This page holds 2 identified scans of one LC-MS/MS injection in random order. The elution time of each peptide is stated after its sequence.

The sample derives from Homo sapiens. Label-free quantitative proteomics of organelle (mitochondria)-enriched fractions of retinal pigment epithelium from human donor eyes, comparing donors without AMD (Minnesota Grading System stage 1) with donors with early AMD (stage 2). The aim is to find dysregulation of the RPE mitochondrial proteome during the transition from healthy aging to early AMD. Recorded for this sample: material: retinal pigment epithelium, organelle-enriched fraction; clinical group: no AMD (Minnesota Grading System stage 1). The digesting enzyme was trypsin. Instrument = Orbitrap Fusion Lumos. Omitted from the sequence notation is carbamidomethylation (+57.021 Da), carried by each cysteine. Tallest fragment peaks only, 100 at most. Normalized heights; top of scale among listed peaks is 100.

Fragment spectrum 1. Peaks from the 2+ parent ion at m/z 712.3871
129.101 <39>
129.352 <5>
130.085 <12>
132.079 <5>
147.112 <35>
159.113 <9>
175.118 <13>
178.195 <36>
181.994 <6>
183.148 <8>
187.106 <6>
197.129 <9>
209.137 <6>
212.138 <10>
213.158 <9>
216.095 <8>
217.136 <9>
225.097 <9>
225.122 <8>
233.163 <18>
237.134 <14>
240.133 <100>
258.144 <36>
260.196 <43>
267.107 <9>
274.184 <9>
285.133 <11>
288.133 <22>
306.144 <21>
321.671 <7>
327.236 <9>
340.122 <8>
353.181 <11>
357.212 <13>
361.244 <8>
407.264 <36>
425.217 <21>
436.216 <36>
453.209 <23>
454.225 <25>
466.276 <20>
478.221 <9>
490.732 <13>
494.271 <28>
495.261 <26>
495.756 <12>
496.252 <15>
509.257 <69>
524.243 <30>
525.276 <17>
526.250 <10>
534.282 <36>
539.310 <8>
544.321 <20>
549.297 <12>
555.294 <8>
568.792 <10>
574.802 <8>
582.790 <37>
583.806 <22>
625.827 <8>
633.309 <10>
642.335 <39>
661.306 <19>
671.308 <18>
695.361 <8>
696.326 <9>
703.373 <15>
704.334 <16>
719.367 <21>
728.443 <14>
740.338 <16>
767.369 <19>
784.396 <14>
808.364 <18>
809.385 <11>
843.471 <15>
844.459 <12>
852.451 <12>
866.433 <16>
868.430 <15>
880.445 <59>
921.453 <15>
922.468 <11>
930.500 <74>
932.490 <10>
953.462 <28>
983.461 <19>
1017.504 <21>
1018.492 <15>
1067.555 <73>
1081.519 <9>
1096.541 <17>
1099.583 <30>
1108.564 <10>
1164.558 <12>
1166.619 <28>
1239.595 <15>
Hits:
#1 GSIVHSDALHFIK (prob. 99%)
What each peak is: y1-H2O at 129.10; y1-NH3 at 130.09; y1 at 147.11; internal VH-CO at 209.14; internal IV at 213.16; internal HS at 225.10; internal VH at 237.13; b3-H2O at 240.13; b3 at 258.14; y2 at 260.20; internal HF at 285.13; internal HSD at 340.12; b4 at 357.21; y3 at 407.26; a5 at 466.28; b5 at 494.27; b10++ at 509.26; y9-H2O++ at 525.28; y9++ at 534.28; y4 at 544.32; b11++ at 582.79; b7 at 696.33; precursor-H2O++ at 703.37; y6 at 728.44; b8 at 767.37; y7 at 843.47; a9 at 852.45; b9 at 880.45; y8 at 930.50; b10 at 1017.50; y9 at 1067.56; b11 at 1164.56; y10 at 1166.62
Elution time: 52.5 minutes

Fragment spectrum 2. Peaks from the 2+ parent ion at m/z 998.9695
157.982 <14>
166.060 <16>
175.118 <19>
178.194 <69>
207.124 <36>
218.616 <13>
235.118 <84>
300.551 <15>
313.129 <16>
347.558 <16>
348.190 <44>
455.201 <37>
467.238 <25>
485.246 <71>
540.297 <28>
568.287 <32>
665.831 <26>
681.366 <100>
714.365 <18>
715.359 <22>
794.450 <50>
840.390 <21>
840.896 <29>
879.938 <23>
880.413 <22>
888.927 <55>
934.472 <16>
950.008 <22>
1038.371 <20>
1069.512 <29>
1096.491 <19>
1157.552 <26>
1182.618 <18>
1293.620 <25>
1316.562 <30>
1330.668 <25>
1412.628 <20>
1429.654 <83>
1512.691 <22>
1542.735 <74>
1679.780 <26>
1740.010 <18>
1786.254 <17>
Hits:
#1 GYPHLCSICDLPVHSNK (prob. 99%)
What each peak is: internal PH-CO at 207.12; internal PH at 235.12; y3 at 348.19; b4 at 455.20; y4-H2O at 467.24; y4 at 485.25; b5 at 568.29; y6 at 681.37; y7 at 794.45; y14++ at 840.39; y14++ isotope at 840.90; y15-NH3++ at 880.41; y15++ at 888.93; y9 at 1069.51; b11 at 1316.56; y12-NH3 at 1412.63; y12 at 1429.65; b13 at 1512.69; y13 at 1542.74; y14 at 1679.78
Elution time: 56.7 minutes